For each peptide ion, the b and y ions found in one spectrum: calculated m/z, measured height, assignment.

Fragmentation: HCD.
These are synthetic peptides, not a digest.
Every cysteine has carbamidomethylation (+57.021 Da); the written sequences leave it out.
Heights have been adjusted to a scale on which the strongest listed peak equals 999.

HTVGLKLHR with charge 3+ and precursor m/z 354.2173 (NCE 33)
723.462, 253 = y6+
666.441, 27 = y5+
553.357, 253 = y4+
508.288, 62 = b5+
462.293, 139 = y8++
425.262, 692 = y3+
411.769, 38 = y7++
395.204, 220 = b4+
362.235, 78 = y6++
338.182, 22 = b3+
312.178, 533 = y2+
277.182, 36 = y4++
239.114, 247 = b2+
213.135, 50 = y3++
175.119, 999 = y1+
156.593, 54 = y2++

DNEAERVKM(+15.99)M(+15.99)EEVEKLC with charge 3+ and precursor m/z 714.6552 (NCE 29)
1200.495, 16 = y9+
1089.499, 16 = b9+
1053.459, 33 = y8+
982.459, 110 = b16++
956.944, 49 = y15++
942.464, 159 = b8+
925.917, 123 = b15++
906.424, 63 = y7+
892.423, 111 = y14++
861.869, 100 = b14++
856.904, 46 = y13++
814.369, 97 = b7+
797.348, 64 = b13++
792.383, 48 = y12++
777.381, 118 = y6+
747.814, 79 = b12++
714.333, 298 = y11++
683.292, 87 = b11++
664.798, 47 = y10++
648.339, 152 = y5+
618.771, 40 = b10++
600.751, 67 = y9++
559.199, 12 = b5+
549.270, 130 = y4+
545.253, 45 = b9++
527.233, 29 = y8++
471.736, 12 = b8++
430.157, 38 = b4+
420.228, 137 = y3+
359.120, 161 = b3+
358.154, 25 = b6++
292.133, 371 = y2+
230.077, 331 = b2+
179.048, 999 = y1+

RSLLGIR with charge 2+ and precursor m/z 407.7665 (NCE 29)
658.425, 626 = y6+
640.414, 518 = b6+
571.393, 237 = y5+
527.330, 736 = b5+
470.309, 185 = b4+
458.309, 155 = y4+
357.224, 95 = b3+
345.224, 106 = y3+
288.203, 14 = y2+
264.169, 14 = b5++
175.119, 999 = y1+

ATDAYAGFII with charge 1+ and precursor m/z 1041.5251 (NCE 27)
910.430, 361 = b9+
797.346, 999 = b8+
650.278, 420 = b7+
593.257, 303 = b6+
522.219, 411 = b5+
520.313, 75 = y5+
359.156, 446 = b4+
288.119, 204 = b3+
245.186, 107 = y2+

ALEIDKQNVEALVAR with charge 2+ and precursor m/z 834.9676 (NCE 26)
1484.807, 133 = y13+
1355.764, 200 = y12+
1242.680, 994 = y11+
1127.653, 606 = y10+
1011.547, 176 = b9+
999.558, 999 = y9+
871.500, 681 = y8+
799.449, 130 = y14++
798.436, 293 = b7+
742.907, 627 = y13++
678.386, 800 = y12++
658.388, 373 = y6+
621.844, 527 = y11++
564.330, 656 = y10++
542.282, 245 = b5+
529.346, 262 = y5+
458.309, 154 = y4+
427.255, 131 = b4+
345.224, 152 = y3+
314.171, 922 = b3+
246.156, 187 = y2+
185.128, 533 = b2+
175.119, 161 = y1+

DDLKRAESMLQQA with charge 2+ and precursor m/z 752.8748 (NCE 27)
1287.636, 685 = b11+
1159.578, 620 = b10+
1046.494, 341 = b9+
1033.510, 85 = y9+
915.453, 72 = b8+
828.421, 248 = b7+
708.351, 999 = b12++
695.361, 159 = y12++
644.322, 668 = b11++
637.848, 306 = y11++
628.341, 70 = b5+
580.292, 227 = b10++
523.750, 71 = b9++
459.256, 70 = y4+
346.172, 280 = y3+
231.061, 85 = b2+
218.114, 576 = y2+

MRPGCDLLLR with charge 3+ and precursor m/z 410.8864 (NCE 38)
943.503, 18 = y8+
846.450, 95 = y7+
830.365, 30 = b7+
789.429, 26 = y6+
717.281, 713 = b6+
629.398, 199 = y5+
602.254, 53 = b5+
550.306, 47 = y9++
514.371, 372 = y4+
442.223, 175 = b4+
423.729, 43 = y7++
401.287, 999 = y3+
359.144, 10 = b6++
301.631, 17 = b5++
288.203, 639 = y2+
288.149, 456 = b2+
201.147, 14 = y3++
175.119, 832 = y1+

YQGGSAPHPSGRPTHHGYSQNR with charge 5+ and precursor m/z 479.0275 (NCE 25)
797.385, 585 = y14++
724.337, 223 = y6+
700.667, 63 = y20+++
681.660, 49 = y19+++
667.316, 107 = y5+
662.653, 193 = y18+++
633.642, 189 = y17+++
609.963, 999 = y16+++
598.781, 67 = y10++
556.598, 35 = b16+++
531.926, 895 = y14+++
510.911, 32 = b15+++
504.252, 249 = y4+
499.575, 40 = y13+++
431.202, 349 = y7++
417.220, 39 = y3+
399.680, 37 = b8++
399.192, 26 = b12+++
362.672, 25 = y6++
349.151, 39 = b3+
292.129, 693 = b2+
175.119, 25 = y1+

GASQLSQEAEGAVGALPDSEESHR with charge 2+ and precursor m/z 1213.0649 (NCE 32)
1968.889, 62 = y19+
1881.857, 29 = y18+
1753.799, 100 = y17+
1624.756, 168 = y16+
1553.719, 194 = y15+
1469.723, 29 = b16+
1424.676, 348 = y14+
1367.655, 102 = y13+
1356.639, 28 = b15+
1296.618, 298 = y12+
1228.580, 52 = b13+
1197.549, 695 = y11+
1149.036, 17 = y22++
1140.528, 160 = y10+
1129.512, 66 = b12+
1069.491, 298 = y9+
1058.475, 16 = b11+
1041.490, 34 = y20++
1001.453, 55 = b10+
984.948, 47 = y19++
956.407, 999 = y8+
877.403, 14 = y17++
872.411, 65 = b9+
859.354, 52 = y7+
801.374, 88 = b8+
744.327, 399 = y6+
672.331, 56 = b7+
657.295, 48 = y5+
544.273, 61 = b6+
528.253, 84 = y4+
457.241, 102 = b5+
399.210, 118 = y3+
344.156, 62 = b4+
312.178, 40 = y2+
216.098, 101 = b3+
175.119, 140 = y1+
129.066, 22 = b2+

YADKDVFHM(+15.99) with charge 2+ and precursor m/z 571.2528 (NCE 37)
978.435, 122 = y8+
976.452, 58 = b8+
907.398, 228 = y7+
839.393, 245 = b7+
792.371, 155 = y6+
692.325, 220 = b6+
664.276, 402 = y5+
593.257, 289 = b5+
549.249, 161 = y4+
489.721, 146 = y8++
488.730, 47 = b8++
478.230, 102 = b4+
454.203, 141 = y7++
450.181, 370 = y3+
396.689, 100 = y6++
350.135, 117 = b3+
303.112, 999 = y2+
235.108, 444 = b2+
166.053, 762 = y1+

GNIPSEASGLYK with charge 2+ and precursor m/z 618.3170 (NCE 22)
1089.521, 3 = b11+
1064.562, 14 = y10+
951.478, 999 = y9+
926.458, 8 = b10+
854.425, 65 = y8+
767.393, 16 = y7+
756.352, 2 = b8+
669.320, 7 = b7+
638.351, 26 = y6+
598.283, 3 = b6+
567.314, 17 = y5+
532.785, 124 = y10++
480.282, 7 = y4+
476.243, 684 = y9++
382.208, 12 = b4+
310.176, 17 = y2+
285.156, 235 = b3+
172.072, 310 = b2+
147.113, 9 = y1+

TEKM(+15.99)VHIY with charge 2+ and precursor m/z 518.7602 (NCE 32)
935.466, 31 = y7+
806.423, 344 = y6+
605.296, 121 = b5+
531.293, 97 = y4+
506.228, 54 = b4+
468.236, 94 = y7++
432.224, 208 = y3+
428.223, 311 = b7++
403.715, 269 = y6++
371.681, 999 = b6++
359.193, 49 = b3+
295.165, 383 = y2+
231.098, 396 = b2+
182.081, 327 = y1+

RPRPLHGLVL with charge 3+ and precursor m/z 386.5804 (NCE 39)
814.479, 32 = b7+
757.458, 5 = b6+
620.399, 32 = b5+
513.820, 4 = b9++
507.315, 19 = b4+
464.285, 120 = b8++
410.262, 22 = b3+
407.743, 999 = b7++
379.233, 238 = b6++
310.703, 92 = b5++
254.161, 42 = b2+
231.170, 37 = y2+
205.635, 13 = b3++
132.102, 220 = y1+

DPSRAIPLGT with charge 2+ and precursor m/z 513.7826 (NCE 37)
907.500, 90 = b9+
850.478, 205 = b8+
814.478, 29 = y8+
737.394, 34 = b7+
727.446, 7 = y7+
640.341, 999 = b6+
527.257, 532 = b5+
456.220, 151 = b4+
454.253, 6 = b9++
425.743, 12 = b8++
387.224, 436 = y4+
369.201, 521 = b7++
320.674, 239 = b6++
300.119, 12 = b3+
290.171, 66 = y3+
264.132, 130 = b5++
213.087, 128 = b2+
177.087, 440 = y2+
120.066, 671 = y1+